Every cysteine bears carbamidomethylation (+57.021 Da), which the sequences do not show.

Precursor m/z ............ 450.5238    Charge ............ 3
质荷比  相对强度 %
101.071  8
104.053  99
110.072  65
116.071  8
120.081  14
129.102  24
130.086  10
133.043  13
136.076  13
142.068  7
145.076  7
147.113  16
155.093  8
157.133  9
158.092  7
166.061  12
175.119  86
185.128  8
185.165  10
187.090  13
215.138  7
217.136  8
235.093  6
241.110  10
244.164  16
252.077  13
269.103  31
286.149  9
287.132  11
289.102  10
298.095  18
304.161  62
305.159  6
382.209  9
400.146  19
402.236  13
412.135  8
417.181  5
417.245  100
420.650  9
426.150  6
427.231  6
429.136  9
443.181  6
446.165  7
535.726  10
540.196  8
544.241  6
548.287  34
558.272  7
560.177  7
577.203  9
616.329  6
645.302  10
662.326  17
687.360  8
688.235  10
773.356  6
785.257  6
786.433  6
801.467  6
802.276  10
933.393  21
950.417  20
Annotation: 175.119 [y1 +R], 304.161 [y2 +E], 417.245 [y3 +L], 548.287 [y4 +M], 662.326 [y5 +N], 950.417 [y7 +CQ], 544.241 [y8^2 +H], 400.146 [b3 +MMH], 560.177 [b4 +C], 688.235 [b5 +Q], 802.276 [b6 +N], 158.092 [y1-NH3], 286.149 [y2-H2O], 287.132 [y2-NH3], 645.302 [y5-NH3], 773.356 [y6-NH3], 933.393 [y7-NH3], 535.726 [y8-NH3^2], 785.257 [b6-NH3], 235.093 [a2], 298.095 [int. HC], 429.136 [int. MHC], 540.196 [int. HCQN], 101.071 [Q immonium], 104.053 [M immonium], 110.072 [H immonium], 133.043 [C(cam) immonium]
Interpretation: MMHCQNMLER
Assignment confidence: 99%
Formula: C52H88N18O16S4
Theoretical neutral mass: 1348.5509 Da
Error: -0.9 ppm
Explained intensity: 65%
Backbone bonds with an ion: 8 of 9
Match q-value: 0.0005
Order taken from the database: none

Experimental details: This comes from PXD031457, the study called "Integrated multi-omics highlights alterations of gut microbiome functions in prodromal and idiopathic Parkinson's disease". Conditions of this sample: organism: human gut metagenome; material: feces; clinical group: idiopathic REM sleep behaviour disorder. Cleavage enzyme: trypsin. The experiment used Q Exactive HF as its mass spectrometer.